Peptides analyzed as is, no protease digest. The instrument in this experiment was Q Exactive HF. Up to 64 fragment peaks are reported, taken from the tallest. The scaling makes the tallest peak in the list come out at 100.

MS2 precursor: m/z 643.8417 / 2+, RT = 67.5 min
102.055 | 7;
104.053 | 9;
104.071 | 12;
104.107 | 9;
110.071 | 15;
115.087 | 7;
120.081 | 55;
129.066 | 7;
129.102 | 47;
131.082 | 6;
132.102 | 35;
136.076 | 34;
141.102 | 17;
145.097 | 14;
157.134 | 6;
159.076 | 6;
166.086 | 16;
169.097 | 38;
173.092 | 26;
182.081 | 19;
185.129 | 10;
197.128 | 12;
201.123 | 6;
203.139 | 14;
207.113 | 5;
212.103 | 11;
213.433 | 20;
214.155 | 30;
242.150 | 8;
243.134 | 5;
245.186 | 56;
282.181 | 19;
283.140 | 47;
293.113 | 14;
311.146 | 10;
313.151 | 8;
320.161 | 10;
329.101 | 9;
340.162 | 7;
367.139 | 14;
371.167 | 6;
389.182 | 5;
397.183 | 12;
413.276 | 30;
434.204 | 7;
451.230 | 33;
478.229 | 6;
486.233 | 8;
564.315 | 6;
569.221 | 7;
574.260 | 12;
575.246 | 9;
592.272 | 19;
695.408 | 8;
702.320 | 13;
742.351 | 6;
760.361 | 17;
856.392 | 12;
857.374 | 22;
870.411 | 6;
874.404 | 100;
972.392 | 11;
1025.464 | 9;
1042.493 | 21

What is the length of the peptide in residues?
Length: 13 residues.

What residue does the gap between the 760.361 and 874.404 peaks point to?
The two peaks differ by 114.043; this matches asparagine (N), residue mass 114.043.

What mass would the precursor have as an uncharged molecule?
1285.669 Da, the result of (m/z minus 1.00728) times 2.

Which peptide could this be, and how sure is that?
TAFSANPANPAIL (confidence 99%)

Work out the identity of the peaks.
F immonium	120.081
SA-CO internal	131.082
y1	132.102
PA-CO internal	141.102
a2	145.097
AI-CO internal	157.134
SA internal	159.076
PA internal	169.097
b2	173.092
AI internal	185.129
NP internal	212.103
y2	245.186
PAI internal	282.181
ANP internal	283.140
b3	320.161
b4-H2O	389.182
NPAN internal	397.183
y4	413.276
PANPA internal	451.230
b5	478.229
PANPAI internal	564.315
b6-H2O	574.260
b6-NH3	575.246
b6	592.272
y7	695.408
b8-H2O	742.351
b8	760.361
b9-H2O	856.392
b9-NH3	857.374
b9	874.404
b11-NH3	1025.464
b11	1042.493

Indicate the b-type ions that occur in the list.
b2, b3, b5, b6, b8, b9 and b11.

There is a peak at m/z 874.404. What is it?
m/z 874.404 is assigned as b9, that is, the first 9 residues (TAFSANPAN), charge 1+.